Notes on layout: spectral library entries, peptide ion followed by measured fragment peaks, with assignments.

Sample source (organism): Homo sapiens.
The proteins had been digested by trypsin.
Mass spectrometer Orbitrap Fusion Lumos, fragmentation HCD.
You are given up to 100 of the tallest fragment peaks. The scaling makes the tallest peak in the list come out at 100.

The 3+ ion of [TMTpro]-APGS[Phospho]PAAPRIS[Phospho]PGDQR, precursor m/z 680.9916
110.07, 3
167.08, 3
169.10, 3
175.12, 13 <y1>
181.58, 4
224.10, 3
230.17, 7
232.18, 4
238.12, 5 <y4++>
266.15, 3
268.14, 4
269.12, 4
274.19, 3
285.17, 6 <y2-H2O>
286.15, 9 <y2-NH3>
303.18, 100 <y2>
305.21, 15 <cleaved tag>
322.72, 5
323.22, 6
334.71, 10
342.20, 5
348.26, 11 <a1>
348.70, 6
356.20, 3
356.70, 4
376.25, 43 <b1>
383.17, 3
384.22, 3
388.29, 9
391.24, 4
391.74, 3
436.27, 3
450.32, 5
451.32, 15
461.30, 3
463.23, 4
477.26, 3
495.76, 3
504.27, 4 <y9-H3PO4++>
533.33, 3
546.32, 6 <b9-H3PO4++>
546.36, 3
547.37, 8
548.37, 10
555.25, 3 <y5-NH3>
572.28, 31 <y5>
599.35, 22 <b4-H3PO4>
609.67, 5
614.34, 5
615.34, 5
615.67, 28
617.36, 5
621.68, 29
623.84, 20 <y12-H3PO4++>
627.68, 4
632.84, 8
637.37, 17
641.30, 3 <y6-H3PO4>
644.42, 7
645.43, 8
646.38, 8
648.33, 5 <precursor-H3PO4+++>
654.34, 3
658.35, 3
675.40, 12
705.37, 5
726.87, 3
735.38, 17
744.39, 7
754.38, 5 <y7-H3PO4>
767.44, 3 <b6-H3PO4>
771.92, 17
776.41, 3
780.93, 17
820.91, 4 <b14-H3PO4++>
834.43, 5
838.47, 4 <b7-H3PO4>
842.94, 12
843.44, 18
844.95, 3
845.45, 12
851.94, 6
852.44, 9
854.45, 6
898.49, 4
944.49, 11
962.51, 4
990.51, 6
1061.55, 4
1113.60, 3
1114.60, 4
1118.62, 4
1167.59, 8
1185.60, 6
1382.70, 4
1383.70, 6
1387.72, 6
1400.71, 3
1401.71, 4
1405.73, 3
Estimated probability: 99%

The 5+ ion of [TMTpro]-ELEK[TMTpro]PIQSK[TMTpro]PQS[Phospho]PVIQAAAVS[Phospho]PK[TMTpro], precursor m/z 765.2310
110.07, 6
120.08, 4
157.10, 5
167.08, 11
169.10, 4
169.13, 5 <internal PV-CO>
175.12, 7
197.13, 5 <internal PV>
200.10, 6 <internal QA>
226.12, 6 <internal PQ>
230.17, 14
233.18, 5
238.16, 4
240.13, 4
242.15, 5 <internal IQ>
250.68, 4
266.15, 5
271.14, 4 <internal QAA>
273.68, 6
274.69, 31 <y2++>
295.14, 6
305.21, 23 <cleaved tag>
309.20, 16 <y3-H3PO4++>
323.20, 8
323.22, 10
358.73, 19 <y4-H3PO4++>
362.24, 5
388.29, 24
393.12, 5 <internal PQS[Phospho]>
434.26, 6 <b1>
451.32, 52 <y1>
461.30, 6
463.27, 4
491.26, 4
508.34, 7
525.28, 4
540.85, 4
547.37, 4
548.37, 49 <y2>
554.85, 27 <b4++>
561.24, 7
589.24, 4 <internal PQS[Phospho]PV>
599.38, 4
612.61, 8
617.39, 17 <y3-H3PO4>
645.39, 20
646.74, 8
650.07, 8
655.74, 12
656.08, 100 <b9+++>
659.91, 8 <b6++>
671.37, 6
676.38, 7 <b3>
701.41, 7
711.85, 6
715.37, 4 <y3>
716.10, 4
716.35, 30
716.46, 17 <y4-H3PO4>
716.60, 13
717.66, 4
720.86, 5
723.94, 6 <b7++>
731.11, 10 <b11+++>
731.35, 6
740.85, 4
747.43, 8
748.12, 6
748.42, 18
753.79, 4
754.12, 37
767.46, 5 <b8++>
777.80, 4
786.47, 8
787.50, 14 <y5-H3PO4>
810.16, 4
810.50, 8
819.49, 14
843.16, 9
852.15, 9 <b14+++>
857.19, 12
858.54, 11 <y6-H3PO4>
862.86, 4
889.85, 6 <b15+++>
899.44, 9
899.64, 9
899.88, 6
900.24, 5
901.42, 5
904.04, 5
923.55, 6
929.57, 4 <y7-H3PO4>
937.91, 5
938.16, 4
983.61, 13 <b9++>
1050.61, 4
1052.61, 4
1108.68, 6 <b4>
1131.18, 6
1446.88, 4 <b7>
Estimated probability: 99%